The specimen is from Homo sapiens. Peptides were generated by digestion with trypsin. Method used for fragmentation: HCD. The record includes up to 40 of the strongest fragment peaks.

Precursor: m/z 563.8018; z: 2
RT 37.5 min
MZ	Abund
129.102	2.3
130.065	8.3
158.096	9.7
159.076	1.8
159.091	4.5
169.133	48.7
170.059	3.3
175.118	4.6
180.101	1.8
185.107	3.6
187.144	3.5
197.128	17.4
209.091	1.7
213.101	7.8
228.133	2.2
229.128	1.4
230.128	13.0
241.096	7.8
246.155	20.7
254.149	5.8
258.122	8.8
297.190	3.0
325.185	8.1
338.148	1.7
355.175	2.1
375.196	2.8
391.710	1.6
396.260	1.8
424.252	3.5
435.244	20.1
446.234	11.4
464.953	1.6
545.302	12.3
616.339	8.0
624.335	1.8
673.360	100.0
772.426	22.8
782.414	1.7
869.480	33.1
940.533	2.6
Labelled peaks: 175.12 (y1 +R) | 246.16 (y2 +A) | 375.20 (y3 +E) | 446.23 (y4 +A) | 545.30 (y5 +V) | 616.34 (y6 +A) | 673.36 (y7 +G) | 772.43 (y8 +V) | 869.48 (y9 +P) | 435.24 (y9 2+) | 258.12 (b2 +WA) | 355.18 (b3 +P) | 229.13 (y2-NH3) | 230.13 (a2) | 169.13 (PV-CO internal) | 197.13 (PV internal) | 228.13 (VGA internal) | 254.15 (PVG internal) | 325.19 (APVG internal) | 424.25 (PVGAV internal) | 159.09 (immonium W)
Match: WAPVGAVAEAR
Estimated probability: 99%
PTMs: none; Chemical formula: C51H79N15O14; Calculated monoisotopic mass: 1125.5931 Da; Error: -3.6 ppm; Cleavages seen: 9 of 10; Residues whose order the peaks leave open: W1-A2